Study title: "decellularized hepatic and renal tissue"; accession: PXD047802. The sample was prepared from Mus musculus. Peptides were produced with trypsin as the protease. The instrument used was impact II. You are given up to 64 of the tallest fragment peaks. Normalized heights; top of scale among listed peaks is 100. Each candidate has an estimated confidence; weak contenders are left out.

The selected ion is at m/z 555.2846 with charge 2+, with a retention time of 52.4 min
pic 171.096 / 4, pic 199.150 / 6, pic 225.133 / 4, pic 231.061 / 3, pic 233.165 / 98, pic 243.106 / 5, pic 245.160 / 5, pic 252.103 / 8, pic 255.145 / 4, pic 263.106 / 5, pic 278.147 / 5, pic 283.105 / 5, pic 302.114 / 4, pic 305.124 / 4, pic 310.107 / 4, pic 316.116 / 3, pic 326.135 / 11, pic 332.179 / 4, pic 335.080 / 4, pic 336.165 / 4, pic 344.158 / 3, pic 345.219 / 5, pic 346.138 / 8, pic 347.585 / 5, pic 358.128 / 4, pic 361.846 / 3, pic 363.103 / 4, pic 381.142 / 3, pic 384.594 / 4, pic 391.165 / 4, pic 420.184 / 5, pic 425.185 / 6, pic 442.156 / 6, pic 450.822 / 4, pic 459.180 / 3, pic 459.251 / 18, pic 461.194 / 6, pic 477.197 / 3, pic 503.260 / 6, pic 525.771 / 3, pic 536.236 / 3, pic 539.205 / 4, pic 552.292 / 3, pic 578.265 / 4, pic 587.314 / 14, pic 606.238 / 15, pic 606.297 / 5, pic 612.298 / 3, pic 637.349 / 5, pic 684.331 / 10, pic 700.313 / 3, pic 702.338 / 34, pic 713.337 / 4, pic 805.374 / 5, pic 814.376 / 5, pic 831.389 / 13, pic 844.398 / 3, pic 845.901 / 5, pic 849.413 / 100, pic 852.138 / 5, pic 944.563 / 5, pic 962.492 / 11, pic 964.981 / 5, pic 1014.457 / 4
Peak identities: 702.338 -> y6, 849.413 -> y7 +F, 962.492 -> y8 +L, 684.331 -> y6-H2O, 831.389 -> y7-H2O, 844.398 -> b7-H2O, 233.165 -> a2, 243.106 -> internal QN, 503.260 -> internal LFQN
Peptide call: FLFQNPDTK (prob. 90%)
Error: -0.6 ppm | Intensity explained: 50% | Bond coverage: 3 of 8 | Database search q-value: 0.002 | Source protein: Gamma-1-syntrophin (Sntg1, Q925E1) | Species: Mus musculus | Precursor neutral mass: 1108.555 Da | Order not fixed by the main ion series: Q4-K9